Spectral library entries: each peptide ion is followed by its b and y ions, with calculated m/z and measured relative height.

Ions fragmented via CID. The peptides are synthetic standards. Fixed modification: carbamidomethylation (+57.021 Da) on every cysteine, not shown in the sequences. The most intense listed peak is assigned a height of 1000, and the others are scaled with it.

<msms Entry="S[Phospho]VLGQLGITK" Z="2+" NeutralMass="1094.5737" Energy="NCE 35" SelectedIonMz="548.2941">
<mz_values>248.160 267.074 330.208 358.719 361.245 380.158 415.261 418.266 437.180 464.795 531.350 565.238 659.409 678.322 716.430 735.344 829.514 848.428 949.475</mz_values>
<intensity_values>320 170 40 10 100 620 300 390 100 50 600 70 200 90 1000 20 470 90 60</intensity_values>
<label>"y2" "b2" "y6 2+" "y7 2+" "y3" "b3" "y8 2+" "y4" "b4" "y9 2+" "y5" "b5" "y6" "b6" "y7" "b7" "y8" "b8" "b9"</label>
</msms>

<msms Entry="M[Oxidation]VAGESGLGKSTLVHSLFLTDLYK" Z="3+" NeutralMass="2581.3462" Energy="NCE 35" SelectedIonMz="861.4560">
<mz_values>310.176 318.148 423.260 473.737 504.212 538.287 550.305 591.244 618.835 624.319 639.335 668.369 673.853 724.911 742.382 752.419 761.350 775.435 785.898 818.371 842.440 882.998 899.487 911.509 915.975 946.466 968.051 972.517 996.562 1012.571 1033.498 1040.078 1080.554 1099.603 1104.599 1133.110 1134.546 1137.096 1168.628 1218.628 1236.662 1247.630 1335.731 1346.698 1448.815</mz_values>
<intensity_values>18 71 89 36 54 54 18 36 303 36 107 71 54 54 232 161 125 54 286 196 268 54 286 232 54 54 89 125 232 303 54 214 322 375 179 839 393 143 1000 161 232 71 36 125 18</intensity_values>
<label>"y2" "b3" "y3" "b10 2+" "b5" "y4" "y9 2+" "b6" "y10 2+" "b13 2+" "y5" "y11 2+" "b14 2+" "y12 2+" "b15 2+" "y6" "b8" "y13 2+" "b16 2+" "b9" "b17 2+" "y15 2+" "y7" "y16 2+" "b18 2+" "b10" "y17 2+" "b19 2+" "y18 2+" "y8" "b11" "y19 2+" "b21 2+" "y9" "y20 2+" "y21 2+" "b12" "b22 2+" "y22 2+" "b23 2+" "y10" "b13" "y11" "b14" "y12"</label>
</msms>

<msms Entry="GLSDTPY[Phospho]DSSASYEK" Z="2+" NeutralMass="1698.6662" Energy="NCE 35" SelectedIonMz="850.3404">
<mz_values>258.145 276.155 373.172 386.180 439.219 474.219 526.251 571.272 597.288 613.734 664.258 684.320 721.772 765.288 771.352 814.302 821.830 886.379 929.329 1016.361 1103.393 1129.409 1174.430 1226.461 1261.462 1327.509 1424.525 1442.536 1529.568 1553.568</mz_values>
<intensity_values>50 40 80 20 50 190 100 90 50 310 190 100 70 180 70 280 130 30 40 30 30 30 30 1000 20 150 120 30 20 50</intensity_values>
<label>"b3" "y2" "b4" "y7 2+" "y3" "b5" "y4" "b6" "y5" "y10 2+" "y11 2+" "y6" "y12 2+" "y13 2+" "y7" "b7" "y14 2+" "y8" "b8" "b9" "b10" "y9" "b11" "y10" "b12" "y11" "b13" "y12" "y13" "b14"</label>
</msms>

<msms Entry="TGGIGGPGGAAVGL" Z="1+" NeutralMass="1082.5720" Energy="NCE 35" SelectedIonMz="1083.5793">
<mz_values>641.362 698.383 725.358 755.405 796.395 868.489 895.463 925.510 952.485</mz_values>
<intensity_values>213 137 100 225 225 50 1000 100 137</intensity_values>
<label>"y8" "y9" "b10" "y10" "b11" "y11" "b12" "y12" "b13"</label>
</msms>

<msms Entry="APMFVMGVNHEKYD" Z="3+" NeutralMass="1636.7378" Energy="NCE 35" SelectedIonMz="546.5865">
<mz_values>169.097 297.108 300.138 403.177 425.203 447.206 452.712 481.222 554.246 596.277 669.811 671.326 677.315 691.305 735.331 752.857 783.858 805.348 961.437</mz_values>
<intensity_values>31 31 31 46 31 46 15 92 15 215 769 215 31 15 1000 31 108 31 15</intensity_values>
<label>"b2" "y2" "b3" "y6 2+" "y3" "b4" "y7 2+" "y8 2+" "y4" "y10 2+" "y11 2+" "b12 2+" "b6" "y5" "y12 2+" "b13 2+" "y13 2+" "y6" "y8"</label>
</msms>